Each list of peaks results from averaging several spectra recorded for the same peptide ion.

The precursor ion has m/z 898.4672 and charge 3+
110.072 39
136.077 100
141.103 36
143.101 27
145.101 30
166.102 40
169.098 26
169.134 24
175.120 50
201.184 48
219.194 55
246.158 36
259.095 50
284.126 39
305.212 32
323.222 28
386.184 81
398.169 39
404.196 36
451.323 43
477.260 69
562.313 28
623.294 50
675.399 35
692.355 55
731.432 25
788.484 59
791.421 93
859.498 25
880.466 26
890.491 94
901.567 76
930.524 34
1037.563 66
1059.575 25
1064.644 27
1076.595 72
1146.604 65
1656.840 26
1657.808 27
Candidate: (+304.21)-GN(+0.98)SAGVVFPADNLSEAQMQLIAR, probability 99%
Theoretical neutral mass: 2692.3797 Da
Share of listed intensity explained: 42%
Source protein: Uncharacterized isomerase YddE (yddE, P37757)
Protein positions: 18-40
Taxon: Escherichia coli
Annotated peaks:
- y1, 175.120
- y2, 246.158
- y6, 731.432
- y7, 859.498
- y8, 930.524
- y9, 1059.575
- y10, 1146.604
- y15, 1656.840
- b2, 477.260
- b5, 692.355
- b6, 791.421
- b7, 890.491
- b8, 1037.563
- int(PAD), 284.126
- int(PADN), 398.169
- intact tag, 305.212

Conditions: organism=Escherichia coli. MS/MS fragmentation: HCD.